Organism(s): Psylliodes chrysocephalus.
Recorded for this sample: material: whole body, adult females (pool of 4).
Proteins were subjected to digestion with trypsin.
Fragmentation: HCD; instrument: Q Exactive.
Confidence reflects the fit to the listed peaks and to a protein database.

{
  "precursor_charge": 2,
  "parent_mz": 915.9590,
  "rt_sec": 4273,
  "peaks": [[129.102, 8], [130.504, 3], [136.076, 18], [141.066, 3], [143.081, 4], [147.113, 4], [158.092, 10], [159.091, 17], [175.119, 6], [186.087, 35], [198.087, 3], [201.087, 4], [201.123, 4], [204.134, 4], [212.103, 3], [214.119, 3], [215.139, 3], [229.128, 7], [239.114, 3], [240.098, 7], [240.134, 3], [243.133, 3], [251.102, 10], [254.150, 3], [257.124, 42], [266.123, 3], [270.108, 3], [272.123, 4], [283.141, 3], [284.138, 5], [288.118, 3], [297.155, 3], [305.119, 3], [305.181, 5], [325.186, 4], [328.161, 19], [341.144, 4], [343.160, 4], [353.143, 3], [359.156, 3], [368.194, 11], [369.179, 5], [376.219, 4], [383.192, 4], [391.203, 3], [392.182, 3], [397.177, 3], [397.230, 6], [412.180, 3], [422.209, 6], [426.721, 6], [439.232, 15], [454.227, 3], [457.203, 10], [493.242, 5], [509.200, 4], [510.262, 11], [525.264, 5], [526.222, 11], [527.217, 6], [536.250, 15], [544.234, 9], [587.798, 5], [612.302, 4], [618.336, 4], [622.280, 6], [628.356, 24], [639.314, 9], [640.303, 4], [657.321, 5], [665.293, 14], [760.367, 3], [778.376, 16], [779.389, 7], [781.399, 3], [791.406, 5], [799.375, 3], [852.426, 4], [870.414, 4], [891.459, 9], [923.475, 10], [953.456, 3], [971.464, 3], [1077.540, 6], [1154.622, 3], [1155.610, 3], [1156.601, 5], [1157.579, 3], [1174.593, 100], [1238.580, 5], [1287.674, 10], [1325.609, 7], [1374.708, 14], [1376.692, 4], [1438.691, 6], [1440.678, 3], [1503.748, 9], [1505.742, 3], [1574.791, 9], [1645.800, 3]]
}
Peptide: NAAAESLPWLLEC[Carbamidomethyl]ATGK (99%)
Mods: carbamidomethylation on C13 | Formula: C80H127N21O26S | Monoisotopic mass: 1829.8982 Da | Error: +2.9 ppm | Order not shown by the fragments: N1-A2
Assigned peaks: 147.11 y1 | 204.13 y2 | 305.18 y3 | 376.22 y4 | 536.25 y5 | 665.29 y6 | 778.38 y7 | 891.46 y8 | 1077.54 y9 | 1174.59 y10 | 587.80 y10^2 | 1287.67 y11 | 1374.71 y12 | 1503.75 y13 | 1574.79 y14 | 186.09 b2 | 257.12 b3 | 328.16 b4 | 457.20 b5 | 544.23 b6 | 657.32 b7 | 129.10 y1-H2O | 760.37 y7-H2O | 779.39 y14-NH3^2 | 239.11 b3-H2O | 240.10 b3-NH3 | 526.22 b6-H2O | 639.31 b7-H2O | 158.09 a2 | 229.13 a3 | 143.08 AA internal | 201.09 AE internal | 201.12 SL internal | 214.12 AAA internal | 215.14 LE-CO internal | 243.13 LE internal | 270.11 AES-H2O internal | 272.12 AAE internal | 284.14 PW internal | 288.12 AES internal | 343.16 AAAE internal | 359.16 AAES internal | 799.38 PWLLEC[Carbamidomethyl] internal | 159.09 imm. W